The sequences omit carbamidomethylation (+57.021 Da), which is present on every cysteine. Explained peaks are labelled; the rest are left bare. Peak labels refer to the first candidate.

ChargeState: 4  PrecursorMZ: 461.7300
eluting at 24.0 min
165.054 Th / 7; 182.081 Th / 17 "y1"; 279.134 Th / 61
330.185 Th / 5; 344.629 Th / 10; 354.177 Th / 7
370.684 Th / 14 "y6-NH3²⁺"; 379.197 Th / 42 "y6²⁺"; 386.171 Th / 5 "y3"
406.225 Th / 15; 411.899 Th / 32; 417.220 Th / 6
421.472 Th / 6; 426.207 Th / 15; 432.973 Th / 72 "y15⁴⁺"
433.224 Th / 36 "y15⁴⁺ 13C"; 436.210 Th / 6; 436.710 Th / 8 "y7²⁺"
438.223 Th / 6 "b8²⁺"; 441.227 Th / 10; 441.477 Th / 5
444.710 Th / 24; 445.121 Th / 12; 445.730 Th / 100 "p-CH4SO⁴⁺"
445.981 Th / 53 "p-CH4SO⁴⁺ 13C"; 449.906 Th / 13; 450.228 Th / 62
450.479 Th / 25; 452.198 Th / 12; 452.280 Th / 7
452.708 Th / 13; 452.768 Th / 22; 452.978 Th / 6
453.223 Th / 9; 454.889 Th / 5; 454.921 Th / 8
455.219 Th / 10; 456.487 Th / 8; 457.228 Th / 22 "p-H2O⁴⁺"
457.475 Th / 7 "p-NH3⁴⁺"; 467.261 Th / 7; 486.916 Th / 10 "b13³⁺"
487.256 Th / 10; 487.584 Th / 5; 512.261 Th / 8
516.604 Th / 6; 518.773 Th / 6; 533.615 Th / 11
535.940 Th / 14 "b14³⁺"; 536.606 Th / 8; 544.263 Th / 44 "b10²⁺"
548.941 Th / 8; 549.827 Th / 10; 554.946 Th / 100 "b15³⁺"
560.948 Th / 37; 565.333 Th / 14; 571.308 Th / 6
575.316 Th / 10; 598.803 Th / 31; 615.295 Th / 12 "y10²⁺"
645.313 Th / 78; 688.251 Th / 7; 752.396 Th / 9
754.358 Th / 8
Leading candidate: DARGSKLM[Oxidation]PDKKDFGY (confidence 90%)
Mods: oxidation on M8 | Error: -1.4 ppm | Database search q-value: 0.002 | Taxon: Chlamydomonas reinhardtii | Neutral mass: 1842.891 Da | Order not fixed by the main ion series: A2-K6, L7-M8, K11-D13

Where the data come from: The specimen is from Chlamydomonas reinhardtii. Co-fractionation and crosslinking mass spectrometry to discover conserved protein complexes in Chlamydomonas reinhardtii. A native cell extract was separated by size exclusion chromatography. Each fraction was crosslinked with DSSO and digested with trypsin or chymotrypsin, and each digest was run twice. Sample conditions: run type: fraction series; strain: UTEX 90; material: whole-cell native extract; treatment: DSSO crosslinking (0.5 mM, 1 hour); extract: size exclusion chromatography fraction of native extract; fraction: SEC fraction 13. Enzyme used for proteolysis: chymotrypsin. For these measurements the instrument was Orbitrap Fusion Lumos and fragmentation was done by CID.